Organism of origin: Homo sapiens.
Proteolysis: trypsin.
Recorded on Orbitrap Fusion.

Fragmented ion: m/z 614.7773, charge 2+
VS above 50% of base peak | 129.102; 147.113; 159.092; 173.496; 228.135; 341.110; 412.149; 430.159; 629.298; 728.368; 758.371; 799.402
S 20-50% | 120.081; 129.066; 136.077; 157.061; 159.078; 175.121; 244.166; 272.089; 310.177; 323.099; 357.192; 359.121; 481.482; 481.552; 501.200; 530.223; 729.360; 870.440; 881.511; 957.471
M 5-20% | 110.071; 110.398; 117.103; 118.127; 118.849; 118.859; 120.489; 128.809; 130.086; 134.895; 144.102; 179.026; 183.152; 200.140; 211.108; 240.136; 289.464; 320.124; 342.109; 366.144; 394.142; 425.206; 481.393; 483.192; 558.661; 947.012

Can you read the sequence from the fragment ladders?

The uncharged mass of the precursor at m/z 614.7773 (2+) is 1227.540 Da.

Series: y; read from: C-terminus; start: water plus a proton (19.018):
y1 147.113: +128.095 = K
y2 310.177: +163.064 = Y
y3 425.206: +115.029 = D
y5 629.298: +204.092 = possibly F + G
y6 728.368: +99.070 = V
y7 799.402: +71.034 = A
y8 870.440: +71.038 = A
y9 957.471: +87.031 = S
Last y ion to whole peptide (MH+): 271.08 = an unresolved gap

The b ladder begins at 1.007 (a proton) and is read from the N-terminus:
b1 157.061: +156.054 = Q with the terminal +27.99
b2 272.089: +115.028 = D
b3 359.121: +87.032 = S
b4 430.159: +71.038 = A
b5 501.200: +71.041 = A

Together the steps give (+27.99)-QDSAAV[204.092 Da]DYK, with each open stretch written as its mass.

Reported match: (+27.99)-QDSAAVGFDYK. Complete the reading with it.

Gap 204.092 -> GF (204.090)
The whole peptide comes to 1227.541 Da, against 1227.540 measured.

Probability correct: 90%
Fragment matches: 120.08 (imm. F); 129.07 (a1); 129.10 (y1-H2O); 130.09 (y1-NH3); 136.08 (imm. Y); 147.11 (y1); 157.06 (b1); 159.08 (internal-SA); 228.14 (internal-AVG); 272.09 (b2); 310.18 (y2); 320.12 (internal-GFD); 341.11 (b3-H2O); 359.12 (b3); 412.15 (b4-H2O); 425.21 (y3); 430.16 (b4); 483.19 (b5-H2O); 501.20 (b5); 629.30 (y5); 728.37 (y6); 799.40 (y7); 870.44 (y8); 957.47 (y9)